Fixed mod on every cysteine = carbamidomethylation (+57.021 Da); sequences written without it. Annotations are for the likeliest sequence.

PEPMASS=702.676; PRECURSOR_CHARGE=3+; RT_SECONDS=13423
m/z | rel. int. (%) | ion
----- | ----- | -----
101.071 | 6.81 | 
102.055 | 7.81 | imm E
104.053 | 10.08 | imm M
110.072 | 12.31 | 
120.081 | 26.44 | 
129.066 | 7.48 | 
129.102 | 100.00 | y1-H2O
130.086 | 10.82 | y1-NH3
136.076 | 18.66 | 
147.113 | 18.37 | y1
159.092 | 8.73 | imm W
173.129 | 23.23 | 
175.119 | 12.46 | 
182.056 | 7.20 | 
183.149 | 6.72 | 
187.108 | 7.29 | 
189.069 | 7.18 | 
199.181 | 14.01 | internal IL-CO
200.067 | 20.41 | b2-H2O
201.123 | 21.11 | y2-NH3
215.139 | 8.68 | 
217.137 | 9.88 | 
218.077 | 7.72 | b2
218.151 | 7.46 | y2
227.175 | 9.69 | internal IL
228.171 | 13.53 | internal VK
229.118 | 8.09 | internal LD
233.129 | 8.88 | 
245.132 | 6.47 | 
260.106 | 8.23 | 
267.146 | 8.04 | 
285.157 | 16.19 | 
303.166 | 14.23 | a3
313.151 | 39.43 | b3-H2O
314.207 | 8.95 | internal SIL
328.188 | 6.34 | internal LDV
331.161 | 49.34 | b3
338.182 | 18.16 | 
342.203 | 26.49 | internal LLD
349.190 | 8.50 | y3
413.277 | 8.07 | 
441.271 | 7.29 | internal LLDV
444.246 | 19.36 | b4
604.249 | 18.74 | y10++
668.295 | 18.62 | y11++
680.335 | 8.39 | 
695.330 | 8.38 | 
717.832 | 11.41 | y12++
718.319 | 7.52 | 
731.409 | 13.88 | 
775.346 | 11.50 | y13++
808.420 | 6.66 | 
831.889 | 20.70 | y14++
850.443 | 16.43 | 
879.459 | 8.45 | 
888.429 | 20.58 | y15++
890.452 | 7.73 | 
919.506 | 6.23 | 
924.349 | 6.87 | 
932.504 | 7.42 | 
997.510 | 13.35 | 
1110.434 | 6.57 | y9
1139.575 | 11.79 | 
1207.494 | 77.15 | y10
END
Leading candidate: [Carbamyl]-SSILLDVKPWDDETDMAK
Match probability: 99%
PTMs: carbamylation on the N-terminus
Elemental formula: C91H144N22O33S
Theoretical neutral mass: 2104.9987 Da
Explained intensity: 64%
Backbone bonds with an ion: 11 of 17
Protein: Elongation factor 1-beta (EEF1B2, P24534)
Position in protein: 140-157
Taxon: Homo sapiens
Observed mass: 2105.006 Da

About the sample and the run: Sample source (organism): Homo sapiens. Recorded for this sample: material: cell line; strain: KURAMOCHI. Cleavage enzyme: trypsin. Fragmented by HCD.